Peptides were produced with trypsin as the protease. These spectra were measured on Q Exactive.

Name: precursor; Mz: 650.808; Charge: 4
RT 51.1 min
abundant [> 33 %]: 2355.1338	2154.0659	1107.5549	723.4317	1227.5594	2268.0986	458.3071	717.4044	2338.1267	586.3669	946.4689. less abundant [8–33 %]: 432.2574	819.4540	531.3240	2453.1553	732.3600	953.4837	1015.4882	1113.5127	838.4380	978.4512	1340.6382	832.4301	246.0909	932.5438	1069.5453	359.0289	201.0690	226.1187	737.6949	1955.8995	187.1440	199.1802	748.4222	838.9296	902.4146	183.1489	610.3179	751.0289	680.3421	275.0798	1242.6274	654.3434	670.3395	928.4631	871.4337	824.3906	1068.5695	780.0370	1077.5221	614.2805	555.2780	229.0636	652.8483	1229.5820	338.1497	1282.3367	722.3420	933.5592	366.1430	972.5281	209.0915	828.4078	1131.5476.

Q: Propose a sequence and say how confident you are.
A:
- MNSGGPGGDRFALLNC(+57.02)DDHQGLLR | 99%

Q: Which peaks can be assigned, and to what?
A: 2355.1338: y22, 2154.0659: y19, 723.4317: y6, 1227.5594: y10, 2268.0986: y21, 458.3071: y4, 2338.1267: y22-17, 586.3669: y5, 953.4837: y8, 1113.5127: y9, 1340.6382: y11, 246.0909: b2, 737.6949: y20^3, 275.0798: int. NC(+57.02), 1077.5221: y19^2, 614.2805: y10^2, 229.0636: b2-17

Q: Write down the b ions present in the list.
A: b2.

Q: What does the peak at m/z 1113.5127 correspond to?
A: The ion y9 gives the peak at m/z 1113.5127; it corresponds to the last 9 residues (CDDHQGLLR), charge 1+.

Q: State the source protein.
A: Ribosomal RNA small subunit methyltransferase NEP1 (NEP1, Q9P8P7), residues 70 to 93; the same sequence is also encoded elsewhere (other genes: 1).